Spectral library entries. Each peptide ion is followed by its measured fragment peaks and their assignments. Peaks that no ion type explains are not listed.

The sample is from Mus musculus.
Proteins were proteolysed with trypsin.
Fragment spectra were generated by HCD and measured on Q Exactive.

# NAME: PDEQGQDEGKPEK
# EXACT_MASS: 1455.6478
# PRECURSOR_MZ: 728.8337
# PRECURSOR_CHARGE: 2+
m/z, relative abundance, ion
129.102, 0.312, y1-H2O
130.086, 0.081, y1-NH3
147.112, 0.251, y1
185.092, 0.198, a2
186.125, 0.081, internal GK
199.108, 0.080, internal PE-CO
213.087, 0.527, b2
227.102, 0.253, internal PE
245.078, 0.062, internal DE
276.157, 0.073, y2
314.139, 0.069, a3
342.130, 0.442, b3
355.199, 0.106, y3-H2O
373.208, 1.000, y3
452.177, 0.055, b4-H2O
470.187, 0.362, b4
527.214, 0.081, b5
558.325, 0.191, y5
613.783, 0.065, y11-H2O++
622.792, 0.183, y11++
655.269, 0.080, b6
680.302, 0.138, y12++
687.367, 0.280, y6
719.831, 0.260, p-H2O++
720.329, 0.280, p-H2O++ M+1
770.294, 0.176, b7
802.390, 0.163, y7
930.448, 0.083, y8
987.476, 0.350, y9
1084.453, 0.278, b10
1098.503, 0.077, y10-NH3
1115.531, 0.075, y10
1359.591, 0.083, y12
Estimated probability: 99%